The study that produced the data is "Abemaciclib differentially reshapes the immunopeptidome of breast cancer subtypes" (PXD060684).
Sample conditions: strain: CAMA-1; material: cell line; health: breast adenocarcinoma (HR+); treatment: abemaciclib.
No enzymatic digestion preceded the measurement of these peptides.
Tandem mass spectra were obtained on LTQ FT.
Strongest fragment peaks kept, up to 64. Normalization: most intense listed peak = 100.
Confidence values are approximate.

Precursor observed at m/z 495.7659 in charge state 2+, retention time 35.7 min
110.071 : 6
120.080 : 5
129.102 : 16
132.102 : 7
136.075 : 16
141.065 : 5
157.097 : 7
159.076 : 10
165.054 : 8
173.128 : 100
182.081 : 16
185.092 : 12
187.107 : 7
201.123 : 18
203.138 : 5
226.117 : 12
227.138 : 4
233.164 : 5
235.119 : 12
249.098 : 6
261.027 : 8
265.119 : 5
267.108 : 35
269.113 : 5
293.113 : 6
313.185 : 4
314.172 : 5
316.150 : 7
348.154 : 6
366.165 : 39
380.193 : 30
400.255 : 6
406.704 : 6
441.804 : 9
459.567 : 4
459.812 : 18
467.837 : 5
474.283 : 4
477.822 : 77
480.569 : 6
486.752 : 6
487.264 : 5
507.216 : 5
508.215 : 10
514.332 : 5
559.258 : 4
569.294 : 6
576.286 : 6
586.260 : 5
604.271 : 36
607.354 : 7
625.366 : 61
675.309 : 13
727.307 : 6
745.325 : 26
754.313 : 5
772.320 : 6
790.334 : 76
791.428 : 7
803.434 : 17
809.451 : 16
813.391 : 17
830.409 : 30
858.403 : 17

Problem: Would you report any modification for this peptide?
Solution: No, there is none to report.

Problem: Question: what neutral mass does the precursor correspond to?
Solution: That works out to 989.517 Da: (m/z − 1.00728) × 2.

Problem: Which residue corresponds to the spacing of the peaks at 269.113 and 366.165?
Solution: The distance between the peaks is 97.052, which fits the residue mass of proline (P), 97.053.

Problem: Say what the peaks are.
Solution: 625.366 b6; 366.165 y3; 809.451 b8; 136.075 imm(Y); 182.081 y1; 607.354 b6-H2O; 348.154 y3-H2O; 400.255 b4; 269.113 y2; 313.185 b6^2

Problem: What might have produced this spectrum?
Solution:
1) KLASPQPSY | firm

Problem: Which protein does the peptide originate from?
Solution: Transcription factor Gibbin (AHDC1, Q5TGY3), residues 593 to 601.